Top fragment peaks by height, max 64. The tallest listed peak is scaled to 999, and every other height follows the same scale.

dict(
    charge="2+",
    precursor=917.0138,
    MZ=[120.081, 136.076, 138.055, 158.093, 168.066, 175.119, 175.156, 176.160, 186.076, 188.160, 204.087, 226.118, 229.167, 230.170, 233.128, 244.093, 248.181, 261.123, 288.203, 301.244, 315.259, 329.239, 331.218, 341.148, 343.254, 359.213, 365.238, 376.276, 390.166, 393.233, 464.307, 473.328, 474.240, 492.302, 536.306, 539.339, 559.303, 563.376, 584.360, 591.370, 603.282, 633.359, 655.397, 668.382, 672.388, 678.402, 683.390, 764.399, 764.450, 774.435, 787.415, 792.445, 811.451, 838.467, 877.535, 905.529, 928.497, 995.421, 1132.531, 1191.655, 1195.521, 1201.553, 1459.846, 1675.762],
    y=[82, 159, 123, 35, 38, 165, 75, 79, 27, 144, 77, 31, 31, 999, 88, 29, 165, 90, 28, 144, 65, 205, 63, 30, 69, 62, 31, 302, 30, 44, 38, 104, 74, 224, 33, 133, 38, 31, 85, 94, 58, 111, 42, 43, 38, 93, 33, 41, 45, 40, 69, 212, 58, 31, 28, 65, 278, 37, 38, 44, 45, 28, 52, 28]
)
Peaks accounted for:
- 376.276: y1 +K(tmt)
- 539.339: y2 +Y
- 668.382: y3 +E
- 928.497: y5 +PY
- 329.239: b1 +(tmt)-V
- 492.302: b2 +Y
- 591.370: b3 +V
- 678.402: b4 +S
- 792.445: b5 +N
- 905.529: b6 +I
- 774.435: b5-H2O
- 301.244: a1
- 464.307: a2
- 563.376: a3
- 764.450: a5
- 877.535: a6
- 390.166: int. PYE
- 136.076: immonium Y
- 230.170: intact tag
Peptide call: (tmt)-VYVSNIPYEYK(tmt) (very high, 99%)
Calculated mass: 1832.0126 Da; Error: +0.3 ppm; Intensity explained: 53%; Bonds covered: 9 of 10; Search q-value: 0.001; Neutral mass: 1832.013 Da; Order taken from the database: P7-Y8

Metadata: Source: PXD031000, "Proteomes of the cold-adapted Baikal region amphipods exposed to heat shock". Experimental condition: organism: Eulimnogammarus verrucosus; material: whole body; mixed conditions: heat shock (24.6 °C, 24 h), control 6 °C before and after exposition, pooled reference. Digested with trypsin. Spectra from Q Exactive. Note that fragments of known charge are reported as if singly charged.